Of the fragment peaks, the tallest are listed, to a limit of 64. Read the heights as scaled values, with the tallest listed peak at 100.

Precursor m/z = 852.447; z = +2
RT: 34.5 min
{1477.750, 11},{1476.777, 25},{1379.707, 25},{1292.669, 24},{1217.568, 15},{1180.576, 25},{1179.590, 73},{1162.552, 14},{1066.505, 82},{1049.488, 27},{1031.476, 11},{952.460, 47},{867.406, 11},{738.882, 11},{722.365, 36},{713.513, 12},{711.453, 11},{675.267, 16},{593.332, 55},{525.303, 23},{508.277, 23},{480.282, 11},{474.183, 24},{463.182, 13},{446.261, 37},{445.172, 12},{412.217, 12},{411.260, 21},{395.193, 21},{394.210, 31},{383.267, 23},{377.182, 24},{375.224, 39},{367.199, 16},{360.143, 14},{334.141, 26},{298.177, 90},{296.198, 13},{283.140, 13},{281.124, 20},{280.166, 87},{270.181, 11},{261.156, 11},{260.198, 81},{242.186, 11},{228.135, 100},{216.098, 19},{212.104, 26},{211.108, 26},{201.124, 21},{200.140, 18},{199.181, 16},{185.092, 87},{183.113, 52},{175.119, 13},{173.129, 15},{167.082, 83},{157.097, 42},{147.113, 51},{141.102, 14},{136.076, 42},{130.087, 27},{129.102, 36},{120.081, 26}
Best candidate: INPSLLNTEEFADLK
Certainty: firm
Lower-ranked matches: n/a
Intensity explained: 81%
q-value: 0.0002
Observed mass: 1702.879 Da
Fragment assignments:
ion	m/z
y1	147.113
y2	260.198
y3	375.224
y4	446.261
y5	593.332
y6	722.365
y8	952.460
y9	1066.505
y10	1179.590
y11	1292.669
y12	1379.707
y13++	738.882
b2	228.135
b4	412.217
b5	525.303
y1-H2O	129.102
y1-NH3	130.087
y2-H2O	242.186
y9-NH3	1049.488
y10-NH3	1162.552
b2-NH3	211.108
b4-H2O	394.210
b4-NH3	395.193
b5-NH3	508.277
a2	200.140
int. PS-CO	157.097
int. PS-H2O	167.082
int. SL-CO	173.129
int. SL-H2O	183.113
int. PS	185.092
int. SL	201.124
int. NP	212.104
int. NT	216.098
int. PSL-H2O	280.166
int. PSL	298.177
int. FAD	334.141
int. TEE	360.143
int. PSLL	411.260
int. EFAD	463.182
int. NTEE	474.183
F immonium	120.081

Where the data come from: In terms of species, the sample is from Plasmodium falciparum 3D7. Proteolysis: trypsin. Spectra from Q Exactive HF, fragmentation method HCD.